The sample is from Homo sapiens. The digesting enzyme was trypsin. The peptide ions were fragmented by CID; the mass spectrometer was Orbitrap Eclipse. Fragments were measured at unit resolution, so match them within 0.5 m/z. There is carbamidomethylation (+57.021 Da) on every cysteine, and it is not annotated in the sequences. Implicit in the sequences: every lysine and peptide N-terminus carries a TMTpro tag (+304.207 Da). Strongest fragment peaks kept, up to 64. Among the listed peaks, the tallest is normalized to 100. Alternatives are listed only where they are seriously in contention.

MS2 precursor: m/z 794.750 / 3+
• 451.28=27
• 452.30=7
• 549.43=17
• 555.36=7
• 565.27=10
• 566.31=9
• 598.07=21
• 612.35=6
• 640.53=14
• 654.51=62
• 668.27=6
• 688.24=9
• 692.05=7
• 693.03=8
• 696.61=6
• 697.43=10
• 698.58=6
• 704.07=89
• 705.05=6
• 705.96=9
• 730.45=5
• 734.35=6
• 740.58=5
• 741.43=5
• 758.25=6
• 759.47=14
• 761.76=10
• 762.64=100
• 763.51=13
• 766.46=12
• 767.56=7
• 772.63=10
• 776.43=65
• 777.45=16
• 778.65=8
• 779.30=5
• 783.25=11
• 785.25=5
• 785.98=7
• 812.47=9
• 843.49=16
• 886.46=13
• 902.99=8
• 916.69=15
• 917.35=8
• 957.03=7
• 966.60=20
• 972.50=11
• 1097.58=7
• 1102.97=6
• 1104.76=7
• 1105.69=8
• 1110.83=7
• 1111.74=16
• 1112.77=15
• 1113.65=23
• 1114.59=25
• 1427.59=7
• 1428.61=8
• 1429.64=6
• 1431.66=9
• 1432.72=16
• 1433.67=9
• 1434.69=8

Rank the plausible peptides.
GVVQVENENHCDFVK (99%)

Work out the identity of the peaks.
451.28 y_1, 452.30 y_1 13C, 555.36 y_6++, 612.35 y_7++, 688.24 b_4, 697.43 y_3, 698.58 y_3 13C, 705.96 b_10++, 759.47 a_5, 785.98 b_11++, 812.47 y_4, 843.49 b_12++, 902.99 y_12-H2O++, 917.35 b_13++, 966.60 b_14++, 972.50 y_5

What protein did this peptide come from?
Septin-8 (SEPTIN8, Q92599), residues 261 to 275 (other genes whose proteins hold it: 2).

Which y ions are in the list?
y1, y3, y4, y5, y6 and y7.

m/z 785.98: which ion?
That's b_11++ at m/z 785.98, in other words the first 11 residues (GVVQVENENHC), charge 2+.